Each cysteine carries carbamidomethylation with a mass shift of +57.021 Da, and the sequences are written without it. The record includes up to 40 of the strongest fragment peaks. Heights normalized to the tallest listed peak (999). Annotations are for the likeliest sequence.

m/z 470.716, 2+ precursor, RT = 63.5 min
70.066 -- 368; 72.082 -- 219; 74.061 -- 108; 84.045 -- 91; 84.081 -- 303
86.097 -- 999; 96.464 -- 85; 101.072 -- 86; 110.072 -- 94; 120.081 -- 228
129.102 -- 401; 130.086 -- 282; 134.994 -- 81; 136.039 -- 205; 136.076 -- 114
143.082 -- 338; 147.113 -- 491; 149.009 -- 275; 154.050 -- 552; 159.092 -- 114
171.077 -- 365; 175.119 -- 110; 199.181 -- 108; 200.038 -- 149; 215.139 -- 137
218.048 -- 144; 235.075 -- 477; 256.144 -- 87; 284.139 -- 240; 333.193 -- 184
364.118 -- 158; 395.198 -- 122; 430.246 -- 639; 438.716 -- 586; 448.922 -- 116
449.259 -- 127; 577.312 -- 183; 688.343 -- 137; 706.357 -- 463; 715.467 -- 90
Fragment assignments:
- 147.11: y1 +K
- 333.19: y2 +W
- 430.25: y3 +P
- 577.31: y4 +F
- 706.36: y5 +E
- 235.08: b2 +SM[Oxidation]
- 364.12: b3 +E
- 129.10: y1-H2O
- 130.09: y1-NH3
- 688.34: y5-H2O
- 171.08: b2-CH4SO
- 438.72: precursor-CH4SO++
- 70.07: imm(P)
- 84.05: imm(E-H2O)
- 84.08: imm(K-NH3)
- 120.08: imm(F)
- 159.09: imm(W)
Sequence: SM[Oxidation]EFPWK (near certain)
Explained intensity: 54%
Cleavages seen: 5 of 6
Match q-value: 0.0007
Protein: Medium-chain specific acyl-CoA dehydrogenase, mitochondrial (WBGene00095428, A0A454XRX1)
Species: Pristionchus pacificus
Precursor neutral mass: 939.417 Da

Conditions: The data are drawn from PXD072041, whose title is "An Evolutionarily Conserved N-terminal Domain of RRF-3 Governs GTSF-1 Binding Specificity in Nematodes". Organisms in this study: Caenorhabditis briggsae and Pristionchus pacificus. The study tests whether the nematode GTSF-1 binds the RNA-dependent RNA polymerase RRF-3, rather than PIWI, across nematode species, and maps the binding domain. Immunoprecipitation with mass spectrometry of GTSF-1 from gravid adult lysates of C. briggsae and P. pacificus was compared with rabbit IgG control pull-downs or gtsf-1 deletion animals, with 4 biological replicates. The protein sample was treated with trypsin for digestion. Fragmentation by HCD; spectra measured on Q Exactive Plus.